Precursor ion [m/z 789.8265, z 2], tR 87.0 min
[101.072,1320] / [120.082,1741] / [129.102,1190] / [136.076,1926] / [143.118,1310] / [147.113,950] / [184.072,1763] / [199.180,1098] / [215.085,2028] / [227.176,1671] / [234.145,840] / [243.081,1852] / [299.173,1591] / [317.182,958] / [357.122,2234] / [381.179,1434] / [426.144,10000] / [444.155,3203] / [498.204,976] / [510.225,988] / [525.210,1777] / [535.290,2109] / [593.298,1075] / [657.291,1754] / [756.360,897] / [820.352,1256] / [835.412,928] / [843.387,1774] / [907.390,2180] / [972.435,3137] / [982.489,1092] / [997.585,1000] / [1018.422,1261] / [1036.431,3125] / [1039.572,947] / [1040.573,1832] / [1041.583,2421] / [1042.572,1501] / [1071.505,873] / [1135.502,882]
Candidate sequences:
  C[Pyro-carbamidomethyl]VNSVESYFEM[Oxidation]SK	75%
Precursor neutral mass: 1577.638 Da
Fragment ions: 120.082 [imm F], 129.102 [y_1-H2O], 136.076 [imm Y], 147.113 [y_1], 215.085 [a_2], 234.145 [y_2], 243.081 [b_2], 317.182 [y_3-CH4SO], 357.122 [b_3], 381.179 [y_3], 426.144 [b_4-H2O], 444.155 [b_4], 510.225 [y_4], 525.210 [b_5-H2O], 593.298 [y_5-CH4SO], 657.291 [y_5], 756.360 [y_6-CH4SO], 820.352 [y_6], 843.387 [y_7-CH4SO], 907.390 [y_7], 972.435 [y_8-CH4SO], 1018.422 [y_8-H2O], 1036.431 [y_8], 1071.505 [y_9-CH4SO], 1135.502 [y_9]

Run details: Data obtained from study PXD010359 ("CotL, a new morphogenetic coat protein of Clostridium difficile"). Organism: Clostridioides difficile 630. Enzymatic digestion was performed using trypsin. Tandem mass spectra were obtained on Q Exactive HF by means of HCD fragmentation.